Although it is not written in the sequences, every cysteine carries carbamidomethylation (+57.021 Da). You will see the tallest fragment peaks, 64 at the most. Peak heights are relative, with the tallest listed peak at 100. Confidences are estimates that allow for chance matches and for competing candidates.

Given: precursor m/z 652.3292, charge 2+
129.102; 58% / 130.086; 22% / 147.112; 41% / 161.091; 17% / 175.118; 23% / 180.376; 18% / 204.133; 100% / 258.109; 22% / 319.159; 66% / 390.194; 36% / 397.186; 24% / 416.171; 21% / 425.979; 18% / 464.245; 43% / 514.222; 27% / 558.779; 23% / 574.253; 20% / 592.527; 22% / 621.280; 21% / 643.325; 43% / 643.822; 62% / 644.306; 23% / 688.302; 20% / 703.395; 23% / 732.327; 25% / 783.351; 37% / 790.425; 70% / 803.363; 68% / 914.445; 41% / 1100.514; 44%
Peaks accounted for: 129.10 -> y_1-H2O; 130.09 -> y_1-NH3; 147.11 -> y_1; 161.09 -> a_2; 204.13 -> y_2; 258.11 -> b_3-H2O; 319.16 -> y_3; 390.19 -> y_4; 464.25 -> y_9++; 514.22 -> b_5; 703.40 -> y_7; 783.35 -> b_8-H2O; 790.43 -> y_8; 914.45 -> b_9; 1100.51 -> b_11
ID: STSTHSSIIAN(deam)GK - 99%
PTMs: deamidation on N11
Formula: C53H90N16O22
Calculated mass: 1302.6416 Da
Mass error: +1.8 ppm
Cleavages seen: 7 of 12
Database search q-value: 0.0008
Source protein: ANK_REP_REGION domain-containing protein (CELE_T07C4.3, A0A8S4SL88)
Organism: Caenorhabditis elegans
Neutral mass: 1302.644 Da

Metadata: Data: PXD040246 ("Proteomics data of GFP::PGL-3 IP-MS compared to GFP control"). organism=Caenorhabditis elegans. enzyme=trypsin. MS2 spectra: HCD, acquired on Orbitrap Exploris 480.